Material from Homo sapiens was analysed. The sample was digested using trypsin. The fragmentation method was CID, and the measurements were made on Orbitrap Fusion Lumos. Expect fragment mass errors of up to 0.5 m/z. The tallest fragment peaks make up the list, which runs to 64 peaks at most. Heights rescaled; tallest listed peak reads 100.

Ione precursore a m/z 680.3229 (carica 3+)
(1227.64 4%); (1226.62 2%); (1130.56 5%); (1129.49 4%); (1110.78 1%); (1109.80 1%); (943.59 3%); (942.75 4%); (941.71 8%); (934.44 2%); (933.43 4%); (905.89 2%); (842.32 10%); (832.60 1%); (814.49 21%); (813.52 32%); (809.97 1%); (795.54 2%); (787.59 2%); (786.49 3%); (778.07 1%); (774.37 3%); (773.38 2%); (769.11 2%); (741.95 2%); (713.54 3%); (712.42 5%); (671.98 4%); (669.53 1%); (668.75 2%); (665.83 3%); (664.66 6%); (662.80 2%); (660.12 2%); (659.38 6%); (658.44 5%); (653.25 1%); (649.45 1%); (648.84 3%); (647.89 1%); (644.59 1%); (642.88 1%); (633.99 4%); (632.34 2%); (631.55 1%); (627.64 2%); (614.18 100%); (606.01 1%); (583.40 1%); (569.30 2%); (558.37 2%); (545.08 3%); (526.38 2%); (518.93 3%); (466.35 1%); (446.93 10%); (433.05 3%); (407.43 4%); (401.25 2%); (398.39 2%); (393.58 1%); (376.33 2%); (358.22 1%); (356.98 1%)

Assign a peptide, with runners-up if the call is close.
1. (tmt)-GAPAGETPPVC(cam)DPC(cam)PER, probability 0.99

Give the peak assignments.
401.25: y3, 446.93: b8-H2O++, 614.18: y10++, 633.99: b11++, 658.44: y5, 712.42: b6, 713.54: b6 isotope, 773.38: y6, 795.54: b7-H2O, 813.52: b7, 814.49: b7 isotope, 933.43: y7, 934.44: y7 isotope, 1129.49: y9, 1226.62: y10